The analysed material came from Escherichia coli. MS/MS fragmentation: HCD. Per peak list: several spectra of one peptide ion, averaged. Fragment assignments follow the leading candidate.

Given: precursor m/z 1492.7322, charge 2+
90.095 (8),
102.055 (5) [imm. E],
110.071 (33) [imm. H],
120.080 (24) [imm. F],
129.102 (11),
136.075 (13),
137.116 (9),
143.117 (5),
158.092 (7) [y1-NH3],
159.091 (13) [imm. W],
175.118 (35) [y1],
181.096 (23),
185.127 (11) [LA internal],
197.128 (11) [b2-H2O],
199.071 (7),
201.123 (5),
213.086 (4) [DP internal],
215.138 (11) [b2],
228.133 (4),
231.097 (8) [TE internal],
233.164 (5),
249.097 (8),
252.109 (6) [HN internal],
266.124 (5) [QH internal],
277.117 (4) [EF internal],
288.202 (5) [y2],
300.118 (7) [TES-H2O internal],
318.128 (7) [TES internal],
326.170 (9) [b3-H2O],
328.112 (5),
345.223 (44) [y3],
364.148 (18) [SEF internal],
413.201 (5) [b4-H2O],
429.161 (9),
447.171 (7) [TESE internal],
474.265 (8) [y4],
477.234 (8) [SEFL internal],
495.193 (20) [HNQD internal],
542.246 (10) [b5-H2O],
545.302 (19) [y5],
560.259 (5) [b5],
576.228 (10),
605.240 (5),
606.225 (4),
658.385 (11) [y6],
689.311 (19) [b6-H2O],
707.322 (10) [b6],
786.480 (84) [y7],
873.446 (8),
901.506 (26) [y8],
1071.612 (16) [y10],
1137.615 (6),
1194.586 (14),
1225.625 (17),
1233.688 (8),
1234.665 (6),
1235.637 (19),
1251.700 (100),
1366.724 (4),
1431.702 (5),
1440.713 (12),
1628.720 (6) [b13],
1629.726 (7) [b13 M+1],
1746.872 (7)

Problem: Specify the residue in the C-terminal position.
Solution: Arginine, written R.

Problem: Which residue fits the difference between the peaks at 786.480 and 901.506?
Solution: Gap: 115.026 | Match: aspartate (D) | Residue mass: 115.027

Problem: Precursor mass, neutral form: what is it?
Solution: 2983.450 Da [(m/z − 1.00728) × 2].

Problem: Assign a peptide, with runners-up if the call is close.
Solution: ITESEFLWQHNQDPM(+57.02)AVDKLAEGIR (confidence 90%); ITESEFLWQH(+57.02)NQDPMAVDKLAEGIR (confidence 5%)

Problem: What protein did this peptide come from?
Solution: Transaldolase B (talB, P0A870), residues 276 to 300.

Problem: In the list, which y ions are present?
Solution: y1, y2, y3, y4, y5, y6, y7, y8 and y10.

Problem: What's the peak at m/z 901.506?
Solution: The ion y8 gives the peak at m/z 901.506; it corresponds to the last 8 residues (DKLAEGIR), charge 1+.